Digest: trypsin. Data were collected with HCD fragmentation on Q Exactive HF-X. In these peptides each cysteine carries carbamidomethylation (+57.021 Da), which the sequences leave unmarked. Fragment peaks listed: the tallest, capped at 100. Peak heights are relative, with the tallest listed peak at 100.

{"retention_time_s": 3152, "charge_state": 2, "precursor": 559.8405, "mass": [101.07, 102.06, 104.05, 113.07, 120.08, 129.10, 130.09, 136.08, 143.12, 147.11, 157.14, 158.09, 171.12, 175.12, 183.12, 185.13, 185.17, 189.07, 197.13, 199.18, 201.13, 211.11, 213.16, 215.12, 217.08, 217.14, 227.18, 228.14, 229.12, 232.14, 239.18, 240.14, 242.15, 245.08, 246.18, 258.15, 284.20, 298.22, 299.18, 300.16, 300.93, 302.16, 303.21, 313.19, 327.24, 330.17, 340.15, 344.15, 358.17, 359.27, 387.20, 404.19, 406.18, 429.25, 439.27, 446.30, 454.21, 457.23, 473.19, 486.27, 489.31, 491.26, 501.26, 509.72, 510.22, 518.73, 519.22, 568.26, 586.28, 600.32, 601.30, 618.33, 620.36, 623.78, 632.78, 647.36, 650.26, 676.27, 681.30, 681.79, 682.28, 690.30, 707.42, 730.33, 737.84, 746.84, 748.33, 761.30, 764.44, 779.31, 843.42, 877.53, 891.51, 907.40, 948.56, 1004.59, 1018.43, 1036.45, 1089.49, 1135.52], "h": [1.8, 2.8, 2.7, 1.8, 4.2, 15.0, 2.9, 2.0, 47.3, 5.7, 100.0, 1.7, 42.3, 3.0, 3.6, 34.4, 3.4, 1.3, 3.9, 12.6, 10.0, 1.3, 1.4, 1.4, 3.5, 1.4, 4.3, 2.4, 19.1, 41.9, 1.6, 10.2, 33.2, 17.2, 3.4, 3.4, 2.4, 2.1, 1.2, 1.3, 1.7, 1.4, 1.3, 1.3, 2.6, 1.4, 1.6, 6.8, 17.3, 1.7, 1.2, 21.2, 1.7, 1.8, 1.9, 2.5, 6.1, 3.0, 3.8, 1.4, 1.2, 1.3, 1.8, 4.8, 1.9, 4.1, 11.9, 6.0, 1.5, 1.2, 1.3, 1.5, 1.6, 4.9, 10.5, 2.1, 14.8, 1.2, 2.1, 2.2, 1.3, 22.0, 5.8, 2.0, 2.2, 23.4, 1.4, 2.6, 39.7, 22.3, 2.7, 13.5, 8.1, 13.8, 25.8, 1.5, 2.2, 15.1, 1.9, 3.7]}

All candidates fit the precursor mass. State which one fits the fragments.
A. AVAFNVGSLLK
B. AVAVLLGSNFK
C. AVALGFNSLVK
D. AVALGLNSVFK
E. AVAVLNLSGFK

Answer: C, AVALGFNSLVK.

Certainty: 99%
Annotated peaks: 147.11 -> y1, 246.18 -> y2, 359.27 -> y3, 446.30 -> y4, 707.42 -> y6, 764.44 -> y7, 877.53 -> y8, 948.56 -> y9, 171.12 -> b2, 242.15 -> b3, 129.10 -> y1-H2O, 130.09 -> y1-NH3, 143.12 -> a2, 406.18 -> int GFNS, 120.08 -> imm F
Another precursor seems to contribute: ILGTLMSVGVK [z=2] - 227.18 -> b2, 284.20 -> b3, 303.21 -> y3, 489.31 -> y5, 620.36 -> y6, 891.51 -> y9, 1004.59 -> y10